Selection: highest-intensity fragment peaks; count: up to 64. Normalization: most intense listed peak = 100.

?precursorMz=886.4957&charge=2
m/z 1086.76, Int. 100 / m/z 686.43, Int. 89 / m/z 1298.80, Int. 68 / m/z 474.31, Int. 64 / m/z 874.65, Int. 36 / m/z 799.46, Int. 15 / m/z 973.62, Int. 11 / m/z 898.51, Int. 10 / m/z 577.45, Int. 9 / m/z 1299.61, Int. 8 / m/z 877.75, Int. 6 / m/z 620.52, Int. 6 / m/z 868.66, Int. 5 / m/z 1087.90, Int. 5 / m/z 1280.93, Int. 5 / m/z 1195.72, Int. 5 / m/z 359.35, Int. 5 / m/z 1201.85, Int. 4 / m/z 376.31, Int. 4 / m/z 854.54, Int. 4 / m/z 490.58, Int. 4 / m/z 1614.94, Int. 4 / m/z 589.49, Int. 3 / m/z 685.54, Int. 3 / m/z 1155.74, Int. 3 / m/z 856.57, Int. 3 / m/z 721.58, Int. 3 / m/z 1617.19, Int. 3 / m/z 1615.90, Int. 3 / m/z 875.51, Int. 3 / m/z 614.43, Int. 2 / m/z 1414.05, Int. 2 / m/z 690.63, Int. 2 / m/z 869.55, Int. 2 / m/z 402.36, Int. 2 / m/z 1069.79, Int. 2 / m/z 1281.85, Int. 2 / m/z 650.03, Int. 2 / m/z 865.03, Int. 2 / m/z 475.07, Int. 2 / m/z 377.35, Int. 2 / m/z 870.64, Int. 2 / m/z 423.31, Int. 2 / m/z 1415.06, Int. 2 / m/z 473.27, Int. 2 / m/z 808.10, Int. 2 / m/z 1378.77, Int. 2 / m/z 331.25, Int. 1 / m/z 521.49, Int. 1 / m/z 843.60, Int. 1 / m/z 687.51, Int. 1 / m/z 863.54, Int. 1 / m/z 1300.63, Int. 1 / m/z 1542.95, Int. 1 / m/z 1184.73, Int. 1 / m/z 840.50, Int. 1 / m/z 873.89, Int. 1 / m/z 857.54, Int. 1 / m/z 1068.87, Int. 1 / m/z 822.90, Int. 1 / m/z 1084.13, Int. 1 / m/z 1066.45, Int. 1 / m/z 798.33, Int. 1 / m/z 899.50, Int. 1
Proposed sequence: (+229.16)-EDPN(+0.98)LVPSISNK(+229.16), confident, 99%
Modifications: a TMT 6/10/11-plex tag on the N-terminus, deamidation on N4 and a TMT 6/10/11-plex tag on K12
Calculated mass: 1770.9769 Da
Error: -0.0 ppm
Explained intensity: 84%
Backbone bonds with an ion: 9 of 11
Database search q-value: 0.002
Ions assigned: a1+ at 331.25 | y1+ at 376.31 | b2+ at 474.31 | y2+ at 490.58 | y3+ at 577.45 | y10++ at 650.03 | b4+ at 686.43 | b4+ M+1 at 687.51 | y4+ at 690.63 | b5+ at 799.46 | y6-H2O+ at 856.57 | y6+ at 874.65 | y6+ M+1 at 875.51 | p-H2O++ at 877.75 | b6+ at 898.51 | b6+ M+1 at 899.50 | y7+ at 973.62 | y8-NH3+ at 1069.79 | y8+ at 1086.76 | y8+ M+1 at 1087.90 | b9+ at 1195.72 | y9+ at 1201.85 | y10-H2O+ at 1280.93 | y10+ at 1298.80 | y10+ M+1 at 1299.61 | b11-H2O+ at 1378.77

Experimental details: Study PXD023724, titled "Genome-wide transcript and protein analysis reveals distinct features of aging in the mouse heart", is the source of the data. The biological source of the sample is Mus musculus. The sample: strain: Diversity Outbred; material: heart; mixed in run: 10 mice of ages 6, 12 and 18 months, both sexes. Protein cleavage by trypsin. Fragmentation: CID; instrument: Orbitrap Fusion. Fragment masses are of low resolution, good to about 0.5 m/z.